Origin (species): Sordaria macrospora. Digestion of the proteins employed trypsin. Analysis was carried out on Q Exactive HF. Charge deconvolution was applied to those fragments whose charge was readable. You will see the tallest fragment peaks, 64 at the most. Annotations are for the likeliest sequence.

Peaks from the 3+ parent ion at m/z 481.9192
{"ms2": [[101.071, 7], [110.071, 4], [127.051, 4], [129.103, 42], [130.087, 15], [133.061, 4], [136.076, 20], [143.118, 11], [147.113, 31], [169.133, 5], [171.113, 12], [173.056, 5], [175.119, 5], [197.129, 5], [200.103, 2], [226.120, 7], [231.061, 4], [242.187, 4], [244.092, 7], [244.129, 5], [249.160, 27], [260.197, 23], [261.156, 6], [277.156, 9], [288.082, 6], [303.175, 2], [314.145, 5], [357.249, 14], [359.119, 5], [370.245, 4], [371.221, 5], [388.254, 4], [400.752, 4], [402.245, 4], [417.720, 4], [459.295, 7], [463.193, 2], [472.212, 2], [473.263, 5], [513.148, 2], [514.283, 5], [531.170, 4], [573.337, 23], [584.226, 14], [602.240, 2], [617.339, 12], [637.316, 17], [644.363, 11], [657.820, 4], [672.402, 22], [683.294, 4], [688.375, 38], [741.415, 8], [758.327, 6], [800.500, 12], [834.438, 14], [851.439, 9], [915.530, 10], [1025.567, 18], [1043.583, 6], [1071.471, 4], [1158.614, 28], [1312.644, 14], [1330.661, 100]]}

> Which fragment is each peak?
imm(Q) 101.071, y1-H2O 129.103, y1-NH3 130.087, a2 143.118, y1 147.113, b2 171.113, int. GD 173.056, int. AQ 200.103, int. DD 231.061, y2-H2O 242.187, int. DQ 244.092, int. DK 244.129, y2 260.197, int. GDD 288.082, int. NAQ 314.145, int. DDQ 359.119, y3-H2O 370.245, y3 388.254, y7^2 400.752, y4 459.295, y5 573.337, y11^2 637.316, y6 672.402, y7 800.500, y8 915.530, y9-H2O 1025.567, y9 1043.583, y10 1158.614, y12-H2O 1312.644, y12 1330.661

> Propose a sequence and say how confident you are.
LGDDQDKVNAQLK - 0.99

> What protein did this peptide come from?
Glycolipid transfer protein domain-containing protein (SMACR_01205, A0A8S8ZVZ2), residues 170 to 182.

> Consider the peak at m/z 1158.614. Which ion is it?
m/z 1158.614 is labelled y10, which refers to the last 10 residues (DQDKVNAQLK), charge 1+.

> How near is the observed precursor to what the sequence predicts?
By calculation the m/z is 481.9195, which means an error of -0.5 ppm.

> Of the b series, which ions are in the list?
b2.